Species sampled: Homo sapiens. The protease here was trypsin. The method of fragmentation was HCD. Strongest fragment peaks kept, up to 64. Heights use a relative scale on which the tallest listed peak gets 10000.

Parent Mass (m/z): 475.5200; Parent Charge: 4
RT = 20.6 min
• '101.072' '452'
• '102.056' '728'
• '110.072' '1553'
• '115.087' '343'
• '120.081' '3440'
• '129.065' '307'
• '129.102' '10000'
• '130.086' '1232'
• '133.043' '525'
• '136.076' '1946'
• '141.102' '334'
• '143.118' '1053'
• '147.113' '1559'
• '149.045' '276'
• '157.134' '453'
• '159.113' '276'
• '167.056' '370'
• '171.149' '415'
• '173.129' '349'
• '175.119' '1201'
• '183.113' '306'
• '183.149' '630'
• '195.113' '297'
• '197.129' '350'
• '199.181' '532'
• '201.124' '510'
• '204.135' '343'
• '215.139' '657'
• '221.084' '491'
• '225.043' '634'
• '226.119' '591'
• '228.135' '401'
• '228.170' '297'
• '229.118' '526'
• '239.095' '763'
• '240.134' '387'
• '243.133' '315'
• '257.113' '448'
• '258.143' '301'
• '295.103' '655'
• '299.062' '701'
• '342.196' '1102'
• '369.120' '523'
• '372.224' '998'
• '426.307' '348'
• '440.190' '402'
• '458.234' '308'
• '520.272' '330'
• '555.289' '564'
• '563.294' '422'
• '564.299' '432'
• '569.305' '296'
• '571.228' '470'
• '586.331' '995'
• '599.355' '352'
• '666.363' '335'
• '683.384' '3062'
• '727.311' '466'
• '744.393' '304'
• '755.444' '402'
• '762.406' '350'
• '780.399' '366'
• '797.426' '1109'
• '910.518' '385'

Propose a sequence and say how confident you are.
VKEYKVEILNPPREGK
Conf.: 0.90

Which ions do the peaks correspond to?
  147.113 y1
  204.135 y2
  586.331 y5
  683.384 y6
  342.196 y6++
  797.426 y7
  910.518 y8
  228.170 b2
  520.272 b4
  129.102 y1-H2O
  130.086 y1-NH3
  569.305 y5-NH3
  666.363 y6-NH3
  780.399 y7-NH3
  102.056 imm. E
  136.076 imm. Y

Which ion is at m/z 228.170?
The peak at m/z 228.170 is the ion b2, which here means the first 2 residues (VK), charge 1+.

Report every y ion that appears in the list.
y1, y2, y5, y6, y7 and y8.

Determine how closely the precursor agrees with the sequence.
Theoretical m/z = 475.5229, thus error = -6.1 ppm.